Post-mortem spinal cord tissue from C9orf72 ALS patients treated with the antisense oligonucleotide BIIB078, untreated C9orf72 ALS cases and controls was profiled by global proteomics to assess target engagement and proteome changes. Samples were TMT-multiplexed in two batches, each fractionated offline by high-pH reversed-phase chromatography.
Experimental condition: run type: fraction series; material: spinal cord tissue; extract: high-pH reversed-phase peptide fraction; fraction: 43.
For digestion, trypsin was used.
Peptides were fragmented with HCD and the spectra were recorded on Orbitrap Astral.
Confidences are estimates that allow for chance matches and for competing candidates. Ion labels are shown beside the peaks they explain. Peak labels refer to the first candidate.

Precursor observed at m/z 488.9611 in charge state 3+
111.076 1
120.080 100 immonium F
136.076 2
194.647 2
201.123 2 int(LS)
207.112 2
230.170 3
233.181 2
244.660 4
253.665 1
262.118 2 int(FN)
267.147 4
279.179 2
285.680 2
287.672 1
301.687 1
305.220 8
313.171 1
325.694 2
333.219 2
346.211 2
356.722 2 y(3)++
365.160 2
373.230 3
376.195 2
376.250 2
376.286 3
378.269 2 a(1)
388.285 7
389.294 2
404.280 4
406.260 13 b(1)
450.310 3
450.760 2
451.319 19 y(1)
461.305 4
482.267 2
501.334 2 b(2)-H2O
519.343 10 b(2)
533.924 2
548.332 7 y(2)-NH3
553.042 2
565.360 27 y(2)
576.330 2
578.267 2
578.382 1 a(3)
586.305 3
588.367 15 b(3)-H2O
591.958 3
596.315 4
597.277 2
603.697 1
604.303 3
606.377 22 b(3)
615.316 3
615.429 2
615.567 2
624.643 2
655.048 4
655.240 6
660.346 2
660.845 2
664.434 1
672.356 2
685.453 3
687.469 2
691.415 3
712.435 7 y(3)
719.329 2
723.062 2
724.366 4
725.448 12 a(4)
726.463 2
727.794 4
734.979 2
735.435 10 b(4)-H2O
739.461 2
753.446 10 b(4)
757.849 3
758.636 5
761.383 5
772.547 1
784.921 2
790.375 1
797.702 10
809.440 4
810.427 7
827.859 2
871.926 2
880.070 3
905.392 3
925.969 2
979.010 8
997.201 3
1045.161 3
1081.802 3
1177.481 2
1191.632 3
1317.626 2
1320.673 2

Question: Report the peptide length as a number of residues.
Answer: A total of 7 residues.

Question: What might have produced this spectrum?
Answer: [TMTpro]-TLSFFNK[TMTpro] (confidence 0.99)

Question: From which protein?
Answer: Collagen alpha-1(XII) chain (COL12A1, Q99715), residues 2618 to 2624.

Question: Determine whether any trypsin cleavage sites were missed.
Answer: There are none.